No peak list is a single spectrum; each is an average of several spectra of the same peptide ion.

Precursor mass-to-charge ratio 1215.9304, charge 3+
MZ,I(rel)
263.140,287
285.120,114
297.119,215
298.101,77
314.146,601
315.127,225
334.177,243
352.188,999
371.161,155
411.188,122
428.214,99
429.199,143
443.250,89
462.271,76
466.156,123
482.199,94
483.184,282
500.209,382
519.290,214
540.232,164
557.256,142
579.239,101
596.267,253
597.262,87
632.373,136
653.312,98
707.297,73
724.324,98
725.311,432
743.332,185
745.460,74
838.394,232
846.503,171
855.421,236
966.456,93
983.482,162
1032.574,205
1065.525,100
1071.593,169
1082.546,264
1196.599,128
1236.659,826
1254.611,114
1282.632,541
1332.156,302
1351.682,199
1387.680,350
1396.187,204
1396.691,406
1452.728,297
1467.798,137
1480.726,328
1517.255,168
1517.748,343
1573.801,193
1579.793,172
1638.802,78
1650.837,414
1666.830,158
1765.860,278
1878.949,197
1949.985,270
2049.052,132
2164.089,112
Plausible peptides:
#1 NAQGELEIQVGDEVDVALDAVEDGFGETLLSREK, probability 0.99
Matched intensity: 76%
Cleavages seen: 23 of 33
Protein: Small ribosomal subunit protein bS1 (rpsA, P0AG67)
Protein positions: 55-88
Assigned peaks: 519.29 [y4], 632.37 [y5], 745.46 [y6], 846.50 [y7], 1032.57 [y9], 1236.66 [y11], 1351.68 [y12], 1480.73 [y13], 1579.79 [y14], 1650.84 [y15], 1765.86 [y16], 1878.95 [y17], 1949.99 [y18], 2049.05 [y19], 2164.09 [y20], 1196.60 [y22++], 1282.63 [y24++], 1332.16 [y25++], 1396.19 [y26++], 1452.73 [y27++], 1517.26 [y28++], 1573.80 [y29++], 1666.83 [y31++], 314.15 [b3], 500.21 [b5], 855.42 [b8], 983.48 [b9], 1082.55 [b10], 1254.61 [b12], 1387.68 [y26-NH3++], 297.12 [b3-NH3], 482.20 [b5-H2O], 483.18 [b5-NH3], 596.27 [b6-NH3], 724.32 [b7-H2O], 725.31 [b7-NH3], 838.39 [b8-NH3], 966.46 [b9-NH3], 1065.53 [b10-NH3], 315.13 [internal QGE], 428.21 [internal QGEL], 429.20 [internal GELE], 597.26 [b6-NH3 M+1], 1396.69 [y26++ M+1], 1517.75 [y28++ M+1]

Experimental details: Taxonomy: Escherichia coli. Precursors were fragmented using HCD.